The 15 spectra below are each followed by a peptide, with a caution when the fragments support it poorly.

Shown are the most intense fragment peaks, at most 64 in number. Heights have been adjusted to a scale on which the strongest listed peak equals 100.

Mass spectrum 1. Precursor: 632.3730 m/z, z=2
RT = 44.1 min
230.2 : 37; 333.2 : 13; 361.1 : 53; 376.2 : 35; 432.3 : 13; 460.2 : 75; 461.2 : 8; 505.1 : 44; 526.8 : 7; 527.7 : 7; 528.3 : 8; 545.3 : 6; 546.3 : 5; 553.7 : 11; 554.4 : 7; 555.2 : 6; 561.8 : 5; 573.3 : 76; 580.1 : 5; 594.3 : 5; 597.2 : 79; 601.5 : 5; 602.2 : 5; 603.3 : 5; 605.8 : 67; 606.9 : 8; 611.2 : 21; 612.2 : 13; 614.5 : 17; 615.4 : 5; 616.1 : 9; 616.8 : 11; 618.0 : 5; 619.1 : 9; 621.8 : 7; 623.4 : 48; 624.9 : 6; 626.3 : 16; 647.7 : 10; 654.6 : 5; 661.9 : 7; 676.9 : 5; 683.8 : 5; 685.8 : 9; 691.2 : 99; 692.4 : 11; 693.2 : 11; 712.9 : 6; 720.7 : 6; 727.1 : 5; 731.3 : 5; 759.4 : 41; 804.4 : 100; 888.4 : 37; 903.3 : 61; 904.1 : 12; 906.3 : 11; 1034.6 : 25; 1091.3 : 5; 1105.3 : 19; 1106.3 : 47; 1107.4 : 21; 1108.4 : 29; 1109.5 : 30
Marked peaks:
376.2  y_1
505.1  y_2
691.2  y_4
804.4  y_5
903.3  y_6
361.1  b_1
460.2  b_2
573.3  b_3
759.4  b_5
888.4  b_6
333.2  a_1
432.3  a_2
545.3  a_3
623.4  precursor-H2O^2
461.2  b_2+i
692.4  y_4+i
904.1  y_6+i
Proposed peptide: [+229.1629]-MVIGEEK[+229.1629]
ID confidence: strong
Error: +0.4 ppm
Explained intensity: 53%

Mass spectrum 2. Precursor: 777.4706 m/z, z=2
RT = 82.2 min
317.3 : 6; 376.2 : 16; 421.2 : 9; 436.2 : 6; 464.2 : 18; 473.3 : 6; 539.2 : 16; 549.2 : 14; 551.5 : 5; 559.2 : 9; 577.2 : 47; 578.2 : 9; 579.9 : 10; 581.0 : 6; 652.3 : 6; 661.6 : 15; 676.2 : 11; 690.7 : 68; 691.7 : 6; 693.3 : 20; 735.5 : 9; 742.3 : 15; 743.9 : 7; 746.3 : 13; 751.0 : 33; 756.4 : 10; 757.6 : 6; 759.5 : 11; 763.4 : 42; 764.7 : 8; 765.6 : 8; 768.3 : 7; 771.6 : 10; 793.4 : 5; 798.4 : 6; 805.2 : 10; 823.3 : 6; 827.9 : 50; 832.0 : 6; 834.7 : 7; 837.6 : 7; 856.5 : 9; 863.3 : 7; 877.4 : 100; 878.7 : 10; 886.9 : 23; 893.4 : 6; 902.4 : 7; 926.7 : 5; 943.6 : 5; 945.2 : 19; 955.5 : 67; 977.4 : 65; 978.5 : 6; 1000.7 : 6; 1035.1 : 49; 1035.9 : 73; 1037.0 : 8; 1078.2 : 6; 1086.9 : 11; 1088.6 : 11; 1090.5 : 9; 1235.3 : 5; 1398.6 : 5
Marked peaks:
376.2  y_1
652.3  y_3
977.4  y_6
577.2  b_3
805.2  b_5
902.4  b_6
559.2  b_3-H2O
549.2  a_3
578.2  b_3+i
978.5  y_6+i
Proposed peptide: [+229.1629]-FISDIPYLK[+229.1629]
ID confidence: very weak
Other candidates: [+229.1629]-FSIDIPYLK[+229.1629] (very weak)

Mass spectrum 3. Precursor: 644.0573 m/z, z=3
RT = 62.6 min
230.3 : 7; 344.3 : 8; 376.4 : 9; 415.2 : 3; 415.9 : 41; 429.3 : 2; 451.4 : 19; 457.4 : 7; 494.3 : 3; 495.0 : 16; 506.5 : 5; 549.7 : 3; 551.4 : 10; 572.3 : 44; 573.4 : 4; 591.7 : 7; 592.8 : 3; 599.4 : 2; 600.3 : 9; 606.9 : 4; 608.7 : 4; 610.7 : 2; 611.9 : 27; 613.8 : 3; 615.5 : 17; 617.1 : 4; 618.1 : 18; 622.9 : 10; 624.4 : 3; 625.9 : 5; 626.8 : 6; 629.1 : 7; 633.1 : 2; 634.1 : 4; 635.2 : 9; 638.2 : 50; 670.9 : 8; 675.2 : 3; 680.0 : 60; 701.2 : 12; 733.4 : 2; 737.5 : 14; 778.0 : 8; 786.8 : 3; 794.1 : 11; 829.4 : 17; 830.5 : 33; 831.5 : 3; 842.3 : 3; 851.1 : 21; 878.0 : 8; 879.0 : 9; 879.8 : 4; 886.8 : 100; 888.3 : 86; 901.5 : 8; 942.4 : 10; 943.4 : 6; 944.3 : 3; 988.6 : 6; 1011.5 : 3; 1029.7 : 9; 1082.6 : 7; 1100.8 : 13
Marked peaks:
376.4  y_1
733.4  y_2
830.5  y_3
901.5  y_4
451.4  y_4^2
988.6  y_5
495.0  y_5^2
551.4  y_6^2
615.5  y_7^2
680.0  y_8^2
737.5  y_9^2
794.1  y_10^2
344.3  b_1
457.4  b_2
572.3  b_3
701.2  b_4
829.4  b_5
415.2  b_5^2
942.4  b_6
1029.7  b_7
1100.8  b_8
599.4  b_9^2
778.0  b_10^2
670.9  y_8-H2O^2
1082.6  b_8-H2O
429.3  a_2
638.2  precursor-H2O^3
573.4  b_3+i
831.5  y_3+i
943.4  b_6+i
Proposed peptide: [+229.1629]-NLDEQLSAPK[+229.1629]K[+229.1629]
ID confidence: very strong
Error: -0.2 ppm
Explained intensity: 49%

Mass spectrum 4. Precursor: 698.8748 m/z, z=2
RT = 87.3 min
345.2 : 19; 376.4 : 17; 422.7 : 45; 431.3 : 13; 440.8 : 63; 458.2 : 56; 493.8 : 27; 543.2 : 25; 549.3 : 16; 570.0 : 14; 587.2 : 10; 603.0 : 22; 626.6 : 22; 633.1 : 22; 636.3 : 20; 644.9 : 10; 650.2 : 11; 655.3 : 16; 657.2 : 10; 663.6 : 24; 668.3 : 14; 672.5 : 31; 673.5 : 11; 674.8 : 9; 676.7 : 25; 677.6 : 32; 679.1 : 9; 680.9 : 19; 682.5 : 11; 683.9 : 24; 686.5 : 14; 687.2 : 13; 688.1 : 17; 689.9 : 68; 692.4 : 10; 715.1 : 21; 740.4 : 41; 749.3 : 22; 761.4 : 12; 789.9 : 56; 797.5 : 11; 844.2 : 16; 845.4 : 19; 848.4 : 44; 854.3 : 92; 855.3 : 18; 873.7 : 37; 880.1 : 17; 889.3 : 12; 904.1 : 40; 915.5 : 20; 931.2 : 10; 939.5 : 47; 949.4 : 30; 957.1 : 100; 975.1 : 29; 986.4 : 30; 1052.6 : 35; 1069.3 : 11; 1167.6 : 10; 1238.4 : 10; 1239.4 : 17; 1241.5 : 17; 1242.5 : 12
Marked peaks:
549.3  y_4
761.4  y_6
889.3  y_7
1052.6  y_8
345.2  b_1
636.3  b_3
749.3  b_4
848.4  b_5
949.4  b_6
689.9  precursor-H2O^2
Proposed peptide: [+229.1629]-DYQLVTWSR
ID confidence: strong
Error: +0.1 ppm
Explained intensity: 17%

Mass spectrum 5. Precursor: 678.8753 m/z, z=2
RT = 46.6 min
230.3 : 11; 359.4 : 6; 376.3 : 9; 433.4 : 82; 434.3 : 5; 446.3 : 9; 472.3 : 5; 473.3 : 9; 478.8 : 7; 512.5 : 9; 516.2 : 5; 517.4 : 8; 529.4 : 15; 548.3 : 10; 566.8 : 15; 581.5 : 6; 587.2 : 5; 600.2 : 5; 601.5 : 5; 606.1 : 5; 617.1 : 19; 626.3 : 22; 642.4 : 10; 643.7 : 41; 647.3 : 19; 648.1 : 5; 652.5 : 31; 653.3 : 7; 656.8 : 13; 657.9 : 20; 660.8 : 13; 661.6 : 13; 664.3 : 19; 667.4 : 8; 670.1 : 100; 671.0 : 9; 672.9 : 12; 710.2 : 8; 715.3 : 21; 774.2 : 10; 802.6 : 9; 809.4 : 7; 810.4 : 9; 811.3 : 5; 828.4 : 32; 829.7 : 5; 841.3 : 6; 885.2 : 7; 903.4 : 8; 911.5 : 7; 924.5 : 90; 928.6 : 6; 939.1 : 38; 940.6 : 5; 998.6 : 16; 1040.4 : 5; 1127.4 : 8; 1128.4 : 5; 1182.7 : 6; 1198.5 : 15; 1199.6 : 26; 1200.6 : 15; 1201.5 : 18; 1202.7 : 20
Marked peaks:
472.3  y_4
529.4  y_5
642.4  y_6
998.6  y_9
359.4  b_1
473.3  b_2
587.2  b_3
715.3  b_4
828.4  b_5
1182.7  b_9
810.4  b_5-H2O
670.1  precursor-H2O^2
Proposed peptide: [+229.1629]-ENNQIGPSLR
ID confidence: very strong
Error: +0.0 ppm
Explained intensity: 23%

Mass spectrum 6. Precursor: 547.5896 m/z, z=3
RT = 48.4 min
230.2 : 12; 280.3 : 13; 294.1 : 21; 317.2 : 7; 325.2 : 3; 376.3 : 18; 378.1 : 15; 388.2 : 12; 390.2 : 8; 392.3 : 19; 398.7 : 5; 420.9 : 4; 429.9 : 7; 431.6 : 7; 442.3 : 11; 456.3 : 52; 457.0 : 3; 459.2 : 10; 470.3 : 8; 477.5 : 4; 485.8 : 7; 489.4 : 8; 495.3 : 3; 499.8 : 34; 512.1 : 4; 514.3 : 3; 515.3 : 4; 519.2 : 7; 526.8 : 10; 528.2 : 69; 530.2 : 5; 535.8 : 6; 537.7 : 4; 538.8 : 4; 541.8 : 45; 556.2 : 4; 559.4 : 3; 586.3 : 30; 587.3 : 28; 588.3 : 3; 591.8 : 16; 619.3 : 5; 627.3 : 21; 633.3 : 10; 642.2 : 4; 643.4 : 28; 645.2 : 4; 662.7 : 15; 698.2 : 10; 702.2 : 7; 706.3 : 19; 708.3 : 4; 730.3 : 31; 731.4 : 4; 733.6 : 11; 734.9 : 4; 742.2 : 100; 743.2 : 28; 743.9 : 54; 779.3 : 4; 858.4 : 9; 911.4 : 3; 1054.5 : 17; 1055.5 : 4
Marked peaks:
388.2  y_4
459.2  y_5
230.2  y_5^2
530.2  y_6
645.2  y_7
702.2  y_8
431.6  y_9^2
708.3  b_4
779.3  b_5
390.2  b_5^2
556.2  b_8^2
591.8  b_9^2
662.7  b_11^2
698.2  b_12^2
733.6  b_13^2
442.3  y_5-NH3
627.3  b_10^2 or y_7-H2O
541.8  precursor-H2O^3
Proposed peptide: [+229.1629]-DYAEAC[+57.0215]GDAAAAAR
ID confidence: strong
Error: +0.4 ppm
Explained intensity: 22%

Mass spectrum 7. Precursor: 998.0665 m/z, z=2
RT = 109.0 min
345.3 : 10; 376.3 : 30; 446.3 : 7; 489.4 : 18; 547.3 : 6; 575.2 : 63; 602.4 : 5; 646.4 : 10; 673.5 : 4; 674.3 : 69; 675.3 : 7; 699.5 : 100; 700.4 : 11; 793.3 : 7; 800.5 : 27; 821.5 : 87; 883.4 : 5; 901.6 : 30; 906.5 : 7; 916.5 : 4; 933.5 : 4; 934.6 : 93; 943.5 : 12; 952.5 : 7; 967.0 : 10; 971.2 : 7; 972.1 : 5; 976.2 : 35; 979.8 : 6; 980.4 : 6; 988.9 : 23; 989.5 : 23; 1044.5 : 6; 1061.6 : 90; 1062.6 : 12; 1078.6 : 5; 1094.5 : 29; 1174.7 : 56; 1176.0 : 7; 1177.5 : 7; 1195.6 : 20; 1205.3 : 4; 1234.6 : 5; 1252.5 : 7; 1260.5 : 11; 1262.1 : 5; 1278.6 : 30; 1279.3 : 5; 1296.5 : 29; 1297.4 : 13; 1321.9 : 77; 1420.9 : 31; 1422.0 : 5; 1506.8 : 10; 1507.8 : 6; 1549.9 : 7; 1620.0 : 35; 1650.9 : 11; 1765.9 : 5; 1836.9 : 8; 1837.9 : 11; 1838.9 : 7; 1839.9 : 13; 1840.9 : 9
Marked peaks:
376.3  y_1
489.4  y_2
602.4  y_3
699.5  y_4
800.5  y_5
901.6  y_6
1061.6  y_7
1174.7  y_8
1321.9  y_9
1420.9  y_10
1549.9  y_11
1650.9  y_12
345.3  b_1
446.3  b_2
575.2  b_3
674.3  b_4
821.5  b_5
934.6  b_6
1094.5  b_7
1195.6  b_8
1296.5  b_9
1506.8  b_11
1620.0  b_12
883.4  y_6-H2O
1044.5  y_7-NH3
916.5  b_6-H2O
1177.5  b_8-H2O
1278.6  b_9-H2O
547.3  a_3
646.4  a_4
793.3  a_5
906.5  a_6
988.9  precursor-H2O^2
675.3  b_4+i
700.4  y_4+i
1062.6  y_7+i
1297.4  b_9+i
1422.0  y_10+i
1507.8  b_11+i
Proposed peptide: [+229.1629]-DTEVFIC[+57.0215]TTPLLK[+229.1629]
ID confidence: very strong
Error: +1.0 ppm
Explained intensity: 83%

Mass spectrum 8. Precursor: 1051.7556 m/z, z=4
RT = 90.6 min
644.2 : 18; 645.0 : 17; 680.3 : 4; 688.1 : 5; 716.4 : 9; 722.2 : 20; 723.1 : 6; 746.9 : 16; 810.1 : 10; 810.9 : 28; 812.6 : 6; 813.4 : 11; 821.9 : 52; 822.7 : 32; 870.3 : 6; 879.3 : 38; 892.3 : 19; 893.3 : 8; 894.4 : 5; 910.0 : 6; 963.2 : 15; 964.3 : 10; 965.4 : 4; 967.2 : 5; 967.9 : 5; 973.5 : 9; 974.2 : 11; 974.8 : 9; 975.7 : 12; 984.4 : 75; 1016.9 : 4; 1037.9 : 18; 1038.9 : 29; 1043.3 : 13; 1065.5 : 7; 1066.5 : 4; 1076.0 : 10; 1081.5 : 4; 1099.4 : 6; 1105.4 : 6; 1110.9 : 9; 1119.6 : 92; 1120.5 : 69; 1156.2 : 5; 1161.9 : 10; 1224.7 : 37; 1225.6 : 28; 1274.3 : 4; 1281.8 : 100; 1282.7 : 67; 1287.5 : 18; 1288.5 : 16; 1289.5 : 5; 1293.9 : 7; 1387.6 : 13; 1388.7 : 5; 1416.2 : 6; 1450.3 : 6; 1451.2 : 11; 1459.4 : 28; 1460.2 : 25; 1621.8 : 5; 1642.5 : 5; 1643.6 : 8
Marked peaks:
722.2  y_6
892.3  y_8
963.2  y_9
1287.5  y_13
644.2  y_13^2
716.4  y_15^2
1642.5  y_17
821.9  y_17^2
879.3  y_18^2
984.4  y_20^2
1065.5  y_21^2
974.2  b_16^2
1037.9  b_17^2
1119.6  b_18^2
1224.7  b_20^2
1281.8  b_21^2
1387.6  b_23^2
1459.4  b_25^2
974.8  y_20-H2O^2
723.1  y_6+i
893.3  y_8+i
964.3  y_9+i
1288.5  y_13+i
Proposed peptide: [+229.1629]-GLVPLHWADDDGNPTEQYPLNPNGSPGGIAGIC[+57.0215]SQDGR
ID confidence: strong
Error: +0.3 ppm
Explained intensity: 54%

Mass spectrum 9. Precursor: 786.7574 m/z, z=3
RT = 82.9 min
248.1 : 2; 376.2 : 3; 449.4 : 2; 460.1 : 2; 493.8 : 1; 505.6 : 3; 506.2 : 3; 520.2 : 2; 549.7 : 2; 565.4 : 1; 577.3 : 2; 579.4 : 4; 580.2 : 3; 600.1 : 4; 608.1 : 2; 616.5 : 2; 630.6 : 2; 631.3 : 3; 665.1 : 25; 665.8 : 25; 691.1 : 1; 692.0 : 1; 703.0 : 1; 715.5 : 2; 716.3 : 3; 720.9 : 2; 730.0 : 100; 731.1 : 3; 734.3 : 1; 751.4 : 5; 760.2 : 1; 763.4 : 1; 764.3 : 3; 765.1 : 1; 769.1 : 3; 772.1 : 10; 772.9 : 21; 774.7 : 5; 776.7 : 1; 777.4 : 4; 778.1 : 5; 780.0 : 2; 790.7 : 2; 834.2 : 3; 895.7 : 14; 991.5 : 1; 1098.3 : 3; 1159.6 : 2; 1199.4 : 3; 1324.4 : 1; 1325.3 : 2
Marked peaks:
376.2  y_1
778.1  y_7
1159.6  y_11
580.2  y_11^2
630.6  y_12^2
460.1  b_2
772.9  b_5
1098.3  b_8
1199.4  b_9
834.2  b_14^2
Proposed peptide: [+229.1629]-TEEALPEVTPANVSGGGGSK[+229.1629]
ID confidence: strong
Error: +1.0 ppm
Explained intensity: 16%

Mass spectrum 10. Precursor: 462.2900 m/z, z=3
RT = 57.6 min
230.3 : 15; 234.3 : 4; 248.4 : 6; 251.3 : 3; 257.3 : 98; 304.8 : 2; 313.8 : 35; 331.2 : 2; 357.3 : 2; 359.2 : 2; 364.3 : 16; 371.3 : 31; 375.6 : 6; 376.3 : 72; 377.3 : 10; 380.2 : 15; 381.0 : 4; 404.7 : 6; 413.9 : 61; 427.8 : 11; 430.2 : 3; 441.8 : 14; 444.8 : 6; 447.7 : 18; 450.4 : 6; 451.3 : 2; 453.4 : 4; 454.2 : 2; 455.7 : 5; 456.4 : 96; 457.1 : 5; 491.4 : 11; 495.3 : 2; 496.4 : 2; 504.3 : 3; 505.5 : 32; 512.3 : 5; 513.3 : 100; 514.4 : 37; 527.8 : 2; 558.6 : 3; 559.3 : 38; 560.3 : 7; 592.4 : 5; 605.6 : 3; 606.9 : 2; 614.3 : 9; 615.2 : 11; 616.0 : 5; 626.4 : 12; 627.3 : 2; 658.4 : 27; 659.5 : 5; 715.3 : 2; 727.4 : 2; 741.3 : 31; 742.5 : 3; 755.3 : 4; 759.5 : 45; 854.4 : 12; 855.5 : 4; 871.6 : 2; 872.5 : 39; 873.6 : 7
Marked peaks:
376.3  y_1
513.3  y_2
257.3  y_2^2
626.4  y_3
313.8  y_3^2
727.4  y_4
364.3  y_4^2
413.9  y_5^2
331.2  b_1
430.2  b_2
559.3  b_3
658.4  b_4
759.5  b_5
380.2  b_5^2
872.5  b_6
505.5  b_7^2
359.2  y_1-NH3
495.3  y_2-H2O
371.3  b_5-H2O^2
427.8  b_6-H2O^2
456.4  precursor-H2O^3
377.3  y_1+i
514.4  y_2+i
560.3  b_3+i
627.3  y_3+i
659.5  b_4+i
873.6  b_6+i
Proposed peptide: [+229.1629]-TVEVTLHK[+229.1629]
ID confidence: very strong
Error: -0.7 ppm
Explained intensity: 78%

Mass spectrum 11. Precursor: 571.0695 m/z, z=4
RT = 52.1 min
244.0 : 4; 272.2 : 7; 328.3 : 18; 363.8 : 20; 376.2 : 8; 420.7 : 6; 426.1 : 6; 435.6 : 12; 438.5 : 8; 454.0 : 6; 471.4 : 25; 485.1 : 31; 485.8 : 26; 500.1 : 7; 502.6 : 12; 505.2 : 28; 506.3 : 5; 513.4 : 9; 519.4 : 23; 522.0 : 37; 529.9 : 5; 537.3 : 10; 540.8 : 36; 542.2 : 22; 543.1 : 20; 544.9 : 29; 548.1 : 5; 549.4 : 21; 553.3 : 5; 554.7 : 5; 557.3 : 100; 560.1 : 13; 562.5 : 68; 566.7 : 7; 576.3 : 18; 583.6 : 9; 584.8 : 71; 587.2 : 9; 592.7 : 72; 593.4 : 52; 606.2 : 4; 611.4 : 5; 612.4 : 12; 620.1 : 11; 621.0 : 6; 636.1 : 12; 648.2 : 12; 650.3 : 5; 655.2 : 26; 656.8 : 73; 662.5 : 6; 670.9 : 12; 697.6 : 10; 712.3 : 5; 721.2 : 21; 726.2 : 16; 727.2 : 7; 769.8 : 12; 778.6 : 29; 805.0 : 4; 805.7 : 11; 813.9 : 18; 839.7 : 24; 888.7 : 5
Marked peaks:
376.2  y_1
505.2  y_2
435.6  y_5^2
522.0  y_7^2
557.3  y_8^2
592.7  y_9^2
656.8  y_10^2
721.2  y_11^2
778.6  y_12^2
519.4  y_12^3
813.9  y_13^2
542.2  b_3
655.2  b_4
726.2  b_5
549.4  b_8^2
584.8  b_9^2
620.1  b_10^2
670.9  b_11^2
839.7  b_14^2
587.2  y_3-NH3
471.4  y_6^2 or b_2
506.3  y_2+i
727.2  b_5+i
Proposed peptide: [+229.1629]-LQALANEQAATAHEVEK[+229.1629]
ID confidence: very strong
Error: +0.4 ppm
Explained intensity: 55%

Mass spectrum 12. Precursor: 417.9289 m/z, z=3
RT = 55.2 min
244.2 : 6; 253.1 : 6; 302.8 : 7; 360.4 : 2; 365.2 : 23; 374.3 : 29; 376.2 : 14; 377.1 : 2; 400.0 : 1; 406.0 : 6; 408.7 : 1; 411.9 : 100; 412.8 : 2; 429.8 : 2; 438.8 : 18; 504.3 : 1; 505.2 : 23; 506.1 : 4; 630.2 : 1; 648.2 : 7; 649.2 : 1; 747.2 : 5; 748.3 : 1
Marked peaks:
376.2  y_1
505.2  y_2
253.1  y_2^2
302.8  y_3^2
648.2  b_4
747.2  b_5
374.3  b_5^2
365.2  b_5-H2O^2
411.9  precursor-H2O^3
506.1  y_2+i
649.2  b_4+i
748.3  b_5+i
Proposed peptide: [+229.1629]-FLGTVEK[+229.1629]
ID confidence: strong
Error: +0.7 ppm
Explained intensity: 84%

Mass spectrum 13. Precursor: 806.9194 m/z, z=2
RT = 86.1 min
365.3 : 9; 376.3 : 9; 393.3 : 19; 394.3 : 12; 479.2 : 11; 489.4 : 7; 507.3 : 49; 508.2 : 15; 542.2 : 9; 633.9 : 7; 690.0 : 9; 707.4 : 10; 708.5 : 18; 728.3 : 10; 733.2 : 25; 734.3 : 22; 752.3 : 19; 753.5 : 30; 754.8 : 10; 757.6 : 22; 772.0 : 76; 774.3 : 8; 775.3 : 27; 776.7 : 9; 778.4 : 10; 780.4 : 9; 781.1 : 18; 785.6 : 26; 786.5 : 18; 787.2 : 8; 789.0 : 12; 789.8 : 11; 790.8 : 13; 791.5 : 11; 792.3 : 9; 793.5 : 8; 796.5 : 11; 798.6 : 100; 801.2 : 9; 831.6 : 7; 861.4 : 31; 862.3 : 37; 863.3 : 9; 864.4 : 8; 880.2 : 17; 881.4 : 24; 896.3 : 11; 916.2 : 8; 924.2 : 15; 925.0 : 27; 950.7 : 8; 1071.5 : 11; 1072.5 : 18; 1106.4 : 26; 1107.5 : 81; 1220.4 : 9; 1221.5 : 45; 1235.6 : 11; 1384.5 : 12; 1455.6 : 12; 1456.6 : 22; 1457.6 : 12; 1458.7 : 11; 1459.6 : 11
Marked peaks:
542.2  y_4
752.3  y_6
880.2  y_7
1106.4  y_9
1220.4  y_10
393.3  b_1
507.3  b_2
733.2  b_4
861.4  b_5
1071.5  b_7
365.3  a_1
479.2  a_2
798.6  precursor-NH3^2
508.2  b_2+i
Proposed peptide: [+229.1629]-YNPEQPIYFGR
ID confidence: strong
Error: -0.4 ppm
Explained intensity: 29%

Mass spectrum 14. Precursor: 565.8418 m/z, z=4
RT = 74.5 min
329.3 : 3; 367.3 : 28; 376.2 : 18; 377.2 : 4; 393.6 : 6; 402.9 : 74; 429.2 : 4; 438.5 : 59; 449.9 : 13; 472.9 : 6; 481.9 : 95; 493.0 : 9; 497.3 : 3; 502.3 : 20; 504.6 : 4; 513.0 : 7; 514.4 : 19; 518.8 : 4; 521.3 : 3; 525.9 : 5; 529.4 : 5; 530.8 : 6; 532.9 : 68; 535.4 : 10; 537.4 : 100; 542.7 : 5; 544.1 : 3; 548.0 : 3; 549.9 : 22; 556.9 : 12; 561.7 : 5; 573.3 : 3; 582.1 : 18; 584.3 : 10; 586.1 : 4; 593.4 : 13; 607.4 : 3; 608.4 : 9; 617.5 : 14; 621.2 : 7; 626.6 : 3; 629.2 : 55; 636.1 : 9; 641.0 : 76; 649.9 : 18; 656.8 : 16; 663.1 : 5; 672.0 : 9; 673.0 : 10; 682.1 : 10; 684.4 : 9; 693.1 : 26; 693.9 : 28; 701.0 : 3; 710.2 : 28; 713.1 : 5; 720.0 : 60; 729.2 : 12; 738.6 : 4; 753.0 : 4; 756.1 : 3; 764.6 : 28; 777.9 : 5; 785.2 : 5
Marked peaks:
376.2  y_1
367.3  y_2^2
402.9  y_3^2
438.5  y_4^2
481.9  y_5^2
582.1  y_7^2
617.5  y_8^2
682.1  y_9^2
738.6  y_10^2
514.4  b_7^2
549.9  b_8^2
593.4  b_9^2
649.9  b_10^2
729.2  b_12^2
764.6  b_13^2
641.0  b_10-H2O^2
720.0  b_12-H2O^2
377.2  y_1+i
Proposed peptide: [+229.1629]-DQIAQLEASLSAAK[+229.1629]K[+229.1629]
ID confidence: very strong
Error: -1.1 ppm
Explained intensity: 51%

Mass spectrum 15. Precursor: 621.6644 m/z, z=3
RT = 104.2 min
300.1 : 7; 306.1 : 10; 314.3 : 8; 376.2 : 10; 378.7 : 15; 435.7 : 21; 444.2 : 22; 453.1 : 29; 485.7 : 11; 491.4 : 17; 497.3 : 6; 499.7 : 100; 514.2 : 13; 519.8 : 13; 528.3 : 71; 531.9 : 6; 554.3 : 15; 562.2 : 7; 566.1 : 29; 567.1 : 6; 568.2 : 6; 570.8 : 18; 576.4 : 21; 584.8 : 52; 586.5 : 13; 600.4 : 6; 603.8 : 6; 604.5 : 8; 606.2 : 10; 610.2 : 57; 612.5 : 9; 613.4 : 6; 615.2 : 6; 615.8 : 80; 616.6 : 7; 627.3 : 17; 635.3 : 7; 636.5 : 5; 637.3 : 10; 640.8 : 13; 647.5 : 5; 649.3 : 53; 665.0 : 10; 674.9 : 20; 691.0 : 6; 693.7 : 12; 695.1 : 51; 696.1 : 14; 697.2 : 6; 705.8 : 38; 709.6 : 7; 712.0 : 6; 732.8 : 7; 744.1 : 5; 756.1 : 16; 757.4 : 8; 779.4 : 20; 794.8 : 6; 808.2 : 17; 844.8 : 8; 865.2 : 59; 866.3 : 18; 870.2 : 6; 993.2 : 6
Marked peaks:
306.1  y_2
453.1  y_3
566.1  y_4
695.1  y_5
808.2  y_6
865.2  y_7
993.2  y_8
497.3  y_8^2
554.3  y_9^2
514.2  b_2
627.3  b_3
756.1  b_4
378.7  b_4^2
870.2  b_5
435.7  b_5^2
499.7  b_6^2
528.3  b_7^2
584.8  b_8^2
649.3  b_9^2
705.8  b_10^2
779.4  b_11^2
844.8  b_12^2
615.8  precursor-H2O^3
567.1  y_4+i
696.1  y_5+i
866.3  y_7+i
Proposed peptide: [+229.1629]-HFIENQGLELFMR
ID confidence: very strong
Error: +0.1 ppm
Explained intensity: 65%

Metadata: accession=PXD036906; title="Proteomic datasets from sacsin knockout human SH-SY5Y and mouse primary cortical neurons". Species of origin: Mus musculus. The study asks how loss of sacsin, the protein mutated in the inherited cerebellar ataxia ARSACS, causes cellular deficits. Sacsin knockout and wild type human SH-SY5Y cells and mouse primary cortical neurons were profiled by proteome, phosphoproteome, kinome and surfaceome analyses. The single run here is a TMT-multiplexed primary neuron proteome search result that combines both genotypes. The digestion used trypsin. The technique used to fragment the peptides was CID. Expect fragment mass errors of up to 0.5 m/z.